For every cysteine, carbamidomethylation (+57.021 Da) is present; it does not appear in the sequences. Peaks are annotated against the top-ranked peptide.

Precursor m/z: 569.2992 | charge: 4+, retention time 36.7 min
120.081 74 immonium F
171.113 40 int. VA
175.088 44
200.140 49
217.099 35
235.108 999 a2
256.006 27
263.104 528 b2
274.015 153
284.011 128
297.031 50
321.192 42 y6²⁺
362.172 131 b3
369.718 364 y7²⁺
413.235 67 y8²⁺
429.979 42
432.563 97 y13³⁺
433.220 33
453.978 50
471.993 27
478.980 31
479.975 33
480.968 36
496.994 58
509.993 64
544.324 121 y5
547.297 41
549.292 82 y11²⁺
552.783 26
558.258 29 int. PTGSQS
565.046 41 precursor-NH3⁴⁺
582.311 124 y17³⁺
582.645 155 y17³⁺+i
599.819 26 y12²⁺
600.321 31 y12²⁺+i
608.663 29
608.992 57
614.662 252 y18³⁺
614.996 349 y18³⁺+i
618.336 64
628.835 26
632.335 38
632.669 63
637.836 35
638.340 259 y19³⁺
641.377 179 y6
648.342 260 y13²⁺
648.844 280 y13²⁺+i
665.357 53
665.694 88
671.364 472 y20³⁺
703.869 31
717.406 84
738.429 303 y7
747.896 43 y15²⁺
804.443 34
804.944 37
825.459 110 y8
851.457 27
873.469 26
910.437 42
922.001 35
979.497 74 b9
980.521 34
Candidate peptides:
* DFVAPHLAQPTGSQSPPPGSKR, probability 0.99
Mass error: +5.5 ppm
Explained intensity: 76%
Bond coverage: 12 of 21
Protein: FAST kinase domain-containing protein 4 (TBRG4, Q969Z0)
Residues: 539-560
Organism: Homo sapiens
Precursor neutral mass: 2273.168 Da

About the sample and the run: The sample was sourced from Homo sapiens. The proteins underwent trypsin digestion. The spectra were recorded with HCD fragmentation.